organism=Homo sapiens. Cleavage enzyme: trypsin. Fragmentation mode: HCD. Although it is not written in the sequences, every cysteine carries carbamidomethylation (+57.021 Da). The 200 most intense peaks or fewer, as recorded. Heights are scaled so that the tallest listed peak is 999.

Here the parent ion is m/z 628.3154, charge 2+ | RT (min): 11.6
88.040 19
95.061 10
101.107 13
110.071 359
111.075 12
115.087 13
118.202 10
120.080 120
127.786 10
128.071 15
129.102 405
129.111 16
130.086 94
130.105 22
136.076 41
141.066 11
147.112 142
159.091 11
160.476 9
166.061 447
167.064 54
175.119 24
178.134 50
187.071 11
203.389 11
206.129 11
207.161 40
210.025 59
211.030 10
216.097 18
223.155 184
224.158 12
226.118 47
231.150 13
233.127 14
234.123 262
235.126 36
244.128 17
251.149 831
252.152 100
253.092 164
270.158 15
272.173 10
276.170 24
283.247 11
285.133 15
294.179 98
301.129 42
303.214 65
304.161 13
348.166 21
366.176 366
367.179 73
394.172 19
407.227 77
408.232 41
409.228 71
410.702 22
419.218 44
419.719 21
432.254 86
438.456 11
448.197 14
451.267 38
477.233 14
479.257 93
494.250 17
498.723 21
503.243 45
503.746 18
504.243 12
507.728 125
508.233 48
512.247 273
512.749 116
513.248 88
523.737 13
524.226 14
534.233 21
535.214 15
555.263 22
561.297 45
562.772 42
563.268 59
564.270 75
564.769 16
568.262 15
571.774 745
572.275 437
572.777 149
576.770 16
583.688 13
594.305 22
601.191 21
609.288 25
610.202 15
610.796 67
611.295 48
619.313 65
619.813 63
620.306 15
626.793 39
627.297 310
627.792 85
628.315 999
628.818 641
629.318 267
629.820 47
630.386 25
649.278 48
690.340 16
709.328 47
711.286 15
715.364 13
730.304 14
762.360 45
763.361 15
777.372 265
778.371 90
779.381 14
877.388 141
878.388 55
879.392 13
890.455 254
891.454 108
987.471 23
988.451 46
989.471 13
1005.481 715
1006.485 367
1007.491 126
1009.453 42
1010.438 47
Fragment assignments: 88.04 = imm. D, 101.11 = imm. K, 110.07 = imm. H, 111.08 = imm. H 13C, 129.10 = y1-H2O, 129.11 = imm. R, 130.09 = y1-NH3, 130.11 = y1-H2O 13C, 147.11 = y1, 223.16 = a2, 224.16 = a2 13C, 251.15 = b2, 252.15 = b2 13C, 253.09 = int. HD, 303.21 = y2, 348.17 = b6²⁺, 366.18 = b3, 367.18 = b3 13C, 432.25 = y3, 451.27 = a4, 479.26 = b4, 503.24 = y8²⁺, 503.75 = y8²⁺ 13C, 504.24 = y8²⁺ 13C2, 555.26 = b9²⁺, 561.30 = y4, 562.77 = y9-H2O²⁺, 563.27 = y9-H2O²⁺ 13C, 571.77 = y9²⁺, 572.28 = y9²⁺ 13C, 572.78 = y9²⁺ 13C2, 619.31 = p-H2O²⁺, 619.81 = p-H2O²⁺ 13C, 628.32 = p²⁺, 628.82 = p²⁺ 13C, 629.32 = p²⁺ 13C2, 629.82 = p²⁺ 13C3, 690.34 = y5, 777.37 = y6, 778.37 = y6 13C, 779.38 = y6 13C2, 890.46 = y7, 891.45 = y7 13C, 987.47 = y8-H2O, 988.45 = y8-NH3, 1005.48 = y8, 1006.49 = y8 13C, 1007.49 = y8 13C2
Suggested sequence: IHDISEEERK (prob. 0.99)
Modifications: none | Formula: C52H86N16O20 | Calculated monoisotopic mass: 1254.6204 Da | Precursor error: -3.3 ppm | Source protein: PR domain zinc finger protein 10 (PRDM10, Q9NQV6) | Taxon: Homo sapiens